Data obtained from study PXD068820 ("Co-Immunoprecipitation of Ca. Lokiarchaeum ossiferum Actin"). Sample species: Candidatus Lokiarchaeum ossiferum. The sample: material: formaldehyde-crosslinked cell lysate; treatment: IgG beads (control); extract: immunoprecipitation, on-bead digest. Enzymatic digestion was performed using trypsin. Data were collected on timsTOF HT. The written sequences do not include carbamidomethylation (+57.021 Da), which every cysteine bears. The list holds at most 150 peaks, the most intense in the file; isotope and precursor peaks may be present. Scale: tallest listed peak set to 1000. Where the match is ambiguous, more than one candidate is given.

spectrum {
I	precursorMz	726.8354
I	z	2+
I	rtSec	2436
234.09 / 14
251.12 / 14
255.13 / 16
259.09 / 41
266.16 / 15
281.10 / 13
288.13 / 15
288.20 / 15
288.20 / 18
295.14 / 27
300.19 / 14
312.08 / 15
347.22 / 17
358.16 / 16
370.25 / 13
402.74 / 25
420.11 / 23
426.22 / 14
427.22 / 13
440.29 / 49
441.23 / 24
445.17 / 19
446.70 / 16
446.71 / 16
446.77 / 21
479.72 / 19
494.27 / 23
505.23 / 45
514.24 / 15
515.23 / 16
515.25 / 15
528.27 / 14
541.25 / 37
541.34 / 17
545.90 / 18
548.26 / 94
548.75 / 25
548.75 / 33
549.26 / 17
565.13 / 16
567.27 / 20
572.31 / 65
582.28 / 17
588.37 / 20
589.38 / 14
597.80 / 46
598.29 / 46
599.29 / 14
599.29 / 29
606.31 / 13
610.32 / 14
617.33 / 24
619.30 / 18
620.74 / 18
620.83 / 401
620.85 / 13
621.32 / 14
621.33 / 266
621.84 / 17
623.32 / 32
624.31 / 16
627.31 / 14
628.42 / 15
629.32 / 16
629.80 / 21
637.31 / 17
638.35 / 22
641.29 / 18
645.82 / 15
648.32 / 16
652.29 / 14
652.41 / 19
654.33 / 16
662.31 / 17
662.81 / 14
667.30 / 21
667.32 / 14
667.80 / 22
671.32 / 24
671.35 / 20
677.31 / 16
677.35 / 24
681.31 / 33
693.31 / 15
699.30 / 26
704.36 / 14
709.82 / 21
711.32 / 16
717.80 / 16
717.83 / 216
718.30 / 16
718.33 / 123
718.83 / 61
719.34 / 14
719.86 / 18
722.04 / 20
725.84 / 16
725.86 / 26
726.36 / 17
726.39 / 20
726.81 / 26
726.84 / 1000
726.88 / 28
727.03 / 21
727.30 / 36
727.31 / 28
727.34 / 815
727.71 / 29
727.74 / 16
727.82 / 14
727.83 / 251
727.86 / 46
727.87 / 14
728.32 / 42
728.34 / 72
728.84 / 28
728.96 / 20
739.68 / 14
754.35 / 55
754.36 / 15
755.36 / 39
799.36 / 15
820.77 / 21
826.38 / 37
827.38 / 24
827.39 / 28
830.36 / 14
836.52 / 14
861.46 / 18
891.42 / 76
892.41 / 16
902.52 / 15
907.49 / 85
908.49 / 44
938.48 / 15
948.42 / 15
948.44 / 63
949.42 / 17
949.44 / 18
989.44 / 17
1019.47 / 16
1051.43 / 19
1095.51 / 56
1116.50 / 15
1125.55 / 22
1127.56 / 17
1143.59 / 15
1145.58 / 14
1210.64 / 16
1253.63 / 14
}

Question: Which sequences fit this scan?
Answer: EEVFGHMETAFR (0.99)

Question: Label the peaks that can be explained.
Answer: 726.84: parent++ | 717.83: parent-H2O++ | 718.33: parent-H2O++ isotope | 548.26: y9++ | 891.42: y7+ | 948.44: y8+ | 718.83: parent-H2O++ 2nd isotope | 1095.51: y9+ | 754.35: y6+ | 597.80: y10++ | 505.23: b4+ | 259.09: b2+ | 548.75: y9++ isotope | 681.31: b6-H2O+ | 623.32: y5+ | 699.30: b6+ | 671.32: a6+ | 494.27: y4+ | 949.44: y8+ isotope | 662.31: y11++ | 549.26: y9++ 2nd isotope | 358.16: b3+ | 892.41: y7+ isotope | 830.36: b7+

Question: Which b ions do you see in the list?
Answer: b2, b3, b4, b6 and b7.

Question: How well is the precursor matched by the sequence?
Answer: The theoretical value, m/z 726.8325, yields a relative error of +4.1 ppm.